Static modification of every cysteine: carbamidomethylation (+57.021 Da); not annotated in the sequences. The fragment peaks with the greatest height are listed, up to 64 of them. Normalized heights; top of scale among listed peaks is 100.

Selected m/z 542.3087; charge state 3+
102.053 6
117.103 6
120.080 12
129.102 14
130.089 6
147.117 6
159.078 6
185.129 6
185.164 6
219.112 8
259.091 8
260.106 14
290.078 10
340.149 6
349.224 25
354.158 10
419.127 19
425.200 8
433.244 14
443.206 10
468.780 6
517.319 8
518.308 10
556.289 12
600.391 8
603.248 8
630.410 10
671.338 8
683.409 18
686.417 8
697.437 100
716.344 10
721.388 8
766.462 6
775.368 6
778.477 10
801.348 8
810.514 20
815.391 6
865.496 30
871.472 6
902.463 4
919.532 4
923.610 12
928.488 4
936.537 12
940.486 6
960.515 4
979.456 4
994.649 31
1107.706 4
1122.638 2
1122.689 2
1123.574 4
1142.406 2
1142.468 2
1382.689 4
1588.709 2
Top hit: VCEEIAIIPSKPLR (99%)
PTMs: only the fixed ones; Molecular formula: C72H125N19O21S; Precursor error: +1.5 ppm; Backbone bonds with an ion: 7 of 13; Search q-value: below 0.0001
Explained peaks:
mz,ion
185.129,internal IA
259.091,internal EE
260.106,b2
349.224,y6^2+
419.127,internal CEE
600.391,y5
683.409,y12^2+
697.437,y6
810.514,y7
815.391,b7
923.610,y8
928.488,b8
994.649,y9
1107.706,y10

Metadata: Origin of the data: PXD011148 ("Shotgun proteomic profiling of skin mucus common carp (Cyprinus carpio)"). Organism of origin: Cyprinus carpio. Experimental condition: material: skin mucus; treatment: Ichthyophthirius multifiliis exposure by cohabitation; time: 9 days post-exposure; group: exposed 9 days. Digestion: trypsin. Run on TripleTOF 5600.